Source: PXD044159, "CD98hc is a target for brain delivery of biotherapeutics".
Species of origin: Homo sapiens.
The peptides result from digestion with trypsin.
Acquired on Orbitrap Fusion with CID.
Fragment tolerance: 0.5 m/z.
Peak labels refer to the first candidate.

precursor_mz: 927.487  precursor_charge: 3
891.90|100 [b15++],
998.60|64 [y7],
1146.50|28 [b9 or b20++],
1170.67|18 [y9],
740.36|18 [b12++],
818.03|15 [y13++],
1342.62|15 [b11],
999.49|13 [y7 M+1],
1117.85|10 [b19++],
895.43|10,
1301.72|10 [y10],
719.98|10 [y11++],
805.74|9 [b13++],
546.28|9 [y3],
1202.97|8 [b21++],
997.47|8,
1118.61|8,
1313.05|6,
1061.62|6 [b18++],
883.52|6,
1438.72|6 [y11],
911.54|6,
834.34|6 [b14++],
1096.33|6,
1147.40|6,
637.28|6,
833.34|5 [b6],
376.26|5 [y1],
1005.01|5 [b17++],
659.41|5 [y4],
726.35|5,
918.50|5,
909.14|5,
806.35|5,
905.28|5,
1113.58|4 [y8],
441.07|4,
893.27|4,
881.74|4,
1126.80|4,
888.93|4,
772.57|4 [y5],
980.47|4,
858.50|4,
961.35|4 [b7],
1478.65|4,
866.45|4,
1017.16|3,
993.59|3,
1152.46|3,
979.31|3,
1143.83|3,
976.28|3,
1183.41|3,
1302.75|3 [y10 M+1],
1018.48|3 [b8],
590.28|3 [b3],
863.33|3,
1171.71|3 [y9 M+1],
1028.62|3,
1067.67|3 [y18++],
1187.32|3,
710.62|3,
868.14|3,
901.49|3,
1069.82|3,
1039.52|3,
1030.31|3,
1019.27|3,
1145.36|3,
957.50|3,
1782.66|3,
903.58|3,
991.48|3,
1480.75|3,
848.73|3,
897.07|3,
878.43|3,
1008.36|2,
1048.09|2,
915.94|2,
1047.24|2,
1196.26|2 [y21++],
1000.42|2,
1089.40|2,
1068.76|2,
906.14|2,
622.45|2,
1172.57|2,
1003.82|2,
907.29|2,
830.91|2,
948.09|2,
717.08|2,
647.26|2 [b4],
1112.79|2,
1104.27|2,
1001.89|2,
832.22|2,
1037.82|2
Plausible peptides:
#1 [TMT6plex]-C[Carbamidomethyl]SLGGEQGQPVHMGDPELLGIK[TMT6plex] | 0.99
Modified residues: a TMT 6/10/11-plex tag on the N-terminus, carbamidomethylation on C1 and a TMT 6/10/11-plex tag on K22 | Bonds covered: 16 of 21 | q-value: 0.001 | Protein match: D-glutamate cyclase, mitochondrial (DGLUCY, Q7Z3D6) | Protein's organism: Homo sapiens